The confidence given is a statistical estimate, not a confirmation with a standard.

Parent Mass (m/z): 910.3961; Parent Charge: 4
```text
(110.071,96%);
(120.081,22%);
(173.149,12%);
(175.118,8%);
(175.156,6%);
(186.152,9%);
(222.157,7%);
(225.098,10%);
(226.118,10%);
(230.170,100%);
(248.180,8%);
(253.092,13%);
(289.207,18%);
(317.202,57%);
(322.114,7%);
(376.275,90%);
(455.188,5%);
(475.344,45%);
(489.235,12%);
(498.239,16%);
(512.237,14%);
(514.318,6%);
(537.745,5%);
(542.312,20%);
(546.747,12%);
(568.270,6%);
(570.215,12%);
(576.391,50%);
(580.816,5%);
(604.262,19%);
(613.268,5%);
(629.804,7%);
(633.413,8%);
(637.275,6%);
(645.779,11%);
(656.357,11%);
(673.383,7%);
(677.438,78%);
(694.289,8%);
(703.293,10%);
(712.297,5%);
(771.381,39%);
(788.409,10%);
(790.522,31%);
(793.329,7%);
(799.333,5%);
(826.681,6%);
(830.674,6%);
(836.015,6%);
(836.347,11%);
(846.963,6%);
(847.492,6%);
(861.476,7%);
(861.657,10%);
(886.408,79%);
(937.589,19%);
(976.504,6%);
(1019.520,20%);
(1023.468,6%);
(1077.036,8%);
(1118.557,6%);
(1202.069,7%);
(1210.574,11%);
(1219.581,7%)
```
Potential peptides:
* (+229.16)-SPQNDDHS(+79.97)DT(+79.97)DSEENRDNQQFLTTVK(+229.16) (likely)
* (+229.16)-SPQNDDHS(+79.97)DTDS(+79.97)EENRDNQQFLTTVK(+229.16) (long shot)
Localization is not certain.
Organism: Homo sapiens
Observed mass: 3637.555 Da
Peak identities (top candidate): 376.28 y(1), 475.34 y(2), 576.39 y(3), 677.44 y(4), 790.52 y(5), 937.59 y(6), 846.96 y(12)^2+, 1019.52 y(15)^2+, 1077.04 y(16)^2+, 317.20 b(1), 542.31 b(3), 656.36 b(4), 771.38 b(5), 886.41 b(6), 1023.47 b(7), 512.24 b(7)^2+, 1118.56 y(17)-98^2+, 546.75 b(8)-98^2+, 604.26 b(9)-98^2+, 289.21 a(1), 514.32 a(3), 225.10 int DH-28, 226.12 int PQ, 253.09 int DH, 455.19 int PQND, 570.22 int PQNDD, 110.07 imm H, 120.08 imm F, 230.17 tag ion

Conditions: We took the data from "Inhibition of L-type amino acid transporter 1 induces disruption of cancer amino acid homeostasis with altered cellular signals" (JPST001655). The biological material was derived from Homo sapiens. Phosphoproteomics of three human biliary tract cancer cell lines treated briefly with the LAT1 inhibitor JPH203 versus untreated controls. Cells were treated for 15 or 30 minutes to find immediate phosphorylation signaling changes. Enzyme: trypsin. Spectra were acquired on Q Exactive.